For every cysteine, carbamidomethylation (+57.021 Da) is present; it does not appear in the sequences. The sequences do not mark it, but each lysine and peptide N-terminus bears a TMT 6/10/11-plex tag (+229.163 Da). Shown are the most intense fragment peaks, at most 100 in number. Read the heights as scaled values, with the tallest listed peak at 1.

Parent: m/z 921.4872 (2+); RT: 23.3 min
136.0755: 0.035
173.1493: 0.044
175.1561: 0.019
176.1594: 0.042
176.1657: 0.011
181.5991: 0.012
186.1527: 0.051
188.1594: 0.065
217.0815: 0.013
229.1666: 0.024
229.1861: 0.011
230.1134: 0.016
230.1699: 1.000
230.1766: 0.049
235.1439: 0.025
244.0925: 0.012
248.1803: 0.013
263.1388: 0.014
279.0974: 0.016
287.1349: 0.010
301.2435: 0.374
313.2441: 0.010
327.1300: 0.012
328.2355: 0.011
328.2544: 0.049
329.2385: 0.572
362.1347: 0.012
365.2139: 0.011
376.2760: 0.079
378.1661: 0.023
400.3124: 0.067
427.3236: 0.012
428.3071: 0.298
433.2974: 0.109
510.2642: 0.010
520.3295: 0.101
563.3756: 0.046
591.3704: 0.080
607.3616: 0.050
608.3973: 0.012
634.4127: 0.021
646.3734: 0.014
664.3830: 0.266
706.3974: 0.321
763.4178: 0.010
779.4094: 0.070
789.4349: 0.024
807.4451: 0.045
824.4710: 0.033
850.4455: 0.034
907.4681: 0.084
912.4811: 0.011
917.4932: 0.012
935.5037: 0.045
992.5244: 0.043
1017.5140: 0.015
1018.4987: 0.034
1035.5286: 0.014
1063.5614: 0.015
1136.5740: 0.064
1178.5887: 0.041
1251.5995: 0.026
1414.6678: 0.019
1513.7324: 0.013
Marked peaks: y1 = 376.28; y2 = 433.30; y3 = 520.33; y4 = 607.36; y5 = 664.38; y6 = 779.41; y7 = 850.45; y8 = 907.47; y9 = 1035.53; y10 = 1136.57; y11 = 1251.60; y12 = 1414.67; y13 = 1513.73; b1 = 329.24; b2 = 428.31; b3 = 591.37; b4 = 706.40; b5 = 807.45; b6 = 935.50; b7 = 992.52; b8 = 1063.56; b9 = 1178.59; y5-H2O = 646.37; y9-H2O = 1017.51; y9-NH3 = 1018.50; b5-H2O = 789.43; b6-H2O = 917.49; a1 = 301.24; a2 = 400.31; a3 = 563.38; p-H2O++ = 912.48; internal DT = 217.08; internal TQ = 230.11; internal VY-CO = 235.14; internal GAD = 244.09; internal VY = 263.14; internal YD = 279.10; internal TQG = 287.13; internal VYD = 378.17; imm Y = 136.08; intact tag = 230.17
Best candidate: VVYDTQGADGSSGK
Chance of being right: 99%
Elemental formula: C73[13C]8H130N18[15N]2O28
Calculated mass: 1840.9573 Da
Error: +1.4 ppm
Bond coverage: 13 of 13
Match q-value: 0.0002
Source protein: Ras-related protein Rab-27B (Rab27b, Q99P74)
Residues: 51-64

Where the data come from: This sample is of Rattus norvegicus origin. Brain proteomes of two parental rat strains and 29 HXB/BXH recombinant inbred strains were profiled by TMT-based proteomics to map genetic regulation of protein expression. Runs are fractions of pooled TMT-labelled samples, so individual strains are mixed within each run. Recorded for this sample: material: whole brain. The digest was prepared with trypsin. Spectra were recorded on Orbitrap Fusion using HCD fragmentation.